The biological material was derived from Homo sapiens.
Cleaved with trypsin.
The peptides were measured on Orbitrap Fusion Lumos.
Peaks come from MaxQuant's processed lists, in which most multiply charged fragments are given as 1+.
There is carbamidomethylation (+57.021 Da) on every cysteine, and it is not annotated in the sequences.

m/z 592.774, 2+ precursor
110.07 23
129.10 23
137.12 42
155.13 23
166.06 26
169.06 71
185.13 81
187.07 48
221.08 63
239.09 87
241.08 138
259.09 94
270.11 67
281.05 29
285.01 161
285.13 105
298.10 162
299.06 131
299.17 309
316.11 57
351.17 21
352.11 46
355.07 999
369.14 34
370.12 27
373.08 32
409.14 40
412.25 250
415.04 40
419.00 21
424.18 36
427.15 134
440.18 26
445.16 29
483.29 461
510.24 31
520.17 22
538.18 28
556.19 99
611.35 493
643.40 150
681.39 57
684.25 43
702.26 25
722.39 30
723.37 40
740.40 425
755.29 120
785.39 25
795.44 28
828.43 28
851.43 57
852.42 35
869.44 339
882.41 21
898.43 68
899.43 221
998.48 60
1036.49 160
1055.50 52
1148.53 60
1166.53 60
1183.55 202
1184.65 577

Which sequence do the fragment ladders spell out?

In neutral form, the 2+ precursor at m/z 592.774 has a mass of 1183.533 Da.

y series from the C-terminal end, starting value H2O + H+ (19.018):
y1 185.13: +166.11 = R(+10.01)
y2 299.17: +114.04 = N
y3 412.25: +113.08 = L/I
y4 483.29: +71.04 = A
y5 611.35: +128.06 = Q
y6 740.40: +129.05 = E
y7 869.44: +129.04 = E
y8 998.48: +129.04 = E
y9 1055.50: +57.02 = G
Whole peptide (MH+) minus the last y ion: 129.04 = E

b series | from N-terminus | start H+ (1.007):
b? 187.07: +186.06 = a mass that would fit W, or A + D, or E + G
b? 316.11: +129.04 = E
b? 445.16: +129.05 = E
b? 702.26: +257.10 = a mass that would fit A + W, or C(+57.02) + P, or E + Q

Answer: the peptide is EGEEEQAINR(+10), with calculated mass 1183.534 Da. Caveat: nothing in these steps tells L from I.

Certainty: 99%
Labelled peaks: 185.13 (y1) | 299.17 (y2) | 412.25 (y3) | 483.29 (y4) | 611.35 (y5) | 740.40 (y6) | 869.44 (y7) | 998.48 (y8) | 1055.50 (y9) | 187.07 (b2) | 316.11 (b3) | 445.16 (b4) | 702.26 (b6) | 722.39 (y6-H2O) | 723.37 (y6-NH3) | 851.43 (y7-H2O) | 169.06 (b2-H2O) | 298.10 (b3-H2O) | 427.15 (b4-H2O) | 556.19 (b5-H2O) | 684.25 (b6-H2O) | 755.29 (b7-H2O) | 241.08 (internal EE-H2O) | 259.09 (internal EE)